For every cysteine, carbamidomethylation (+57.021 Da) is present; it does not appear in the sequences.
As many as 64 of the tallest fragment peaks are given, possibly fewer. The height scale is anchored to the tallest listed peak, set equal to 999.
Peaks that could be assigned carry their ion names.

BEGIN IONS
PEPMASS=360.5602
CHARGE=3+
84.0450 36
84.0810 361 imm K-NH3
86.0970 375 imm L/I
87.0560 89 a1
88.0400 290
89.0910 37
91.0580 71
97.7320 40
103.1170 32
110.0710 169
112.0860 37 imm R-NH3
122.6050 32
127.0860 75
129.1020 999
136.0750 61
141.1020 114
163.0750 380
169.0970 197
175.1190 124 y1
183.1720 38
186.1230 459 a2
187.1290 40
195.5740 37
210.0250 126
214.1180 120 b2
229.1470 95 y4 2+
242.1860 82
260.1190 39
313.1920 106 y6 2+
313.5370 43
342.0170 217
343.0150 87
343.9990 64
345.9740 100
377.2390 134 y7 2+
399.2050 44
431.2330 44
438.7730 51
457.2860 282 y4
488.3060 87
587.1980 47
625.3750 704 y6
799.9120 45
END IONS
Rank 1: NVIKPAPGKR (0.99)
Molecular formula: C48H86N16O12; Theoretical neutral mass: 1078.6611 Da; Precursor error: -2.2 ppm; Bonds covered: 5 of 9; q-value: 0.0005; Stretches of unproven order: N1-V2, P5-A6, P7-K9

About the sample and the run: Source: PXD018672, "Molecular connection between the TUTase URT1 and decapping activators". The sample was prepared from Arabidopsis thaliana. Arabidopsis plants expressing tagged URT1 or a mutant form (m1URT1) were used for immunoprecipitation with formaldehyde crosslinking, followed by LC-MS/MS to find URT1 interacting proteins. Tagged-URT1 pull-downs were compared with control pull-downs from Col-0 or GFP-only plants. Enzyme used for proteolysis: trypsin.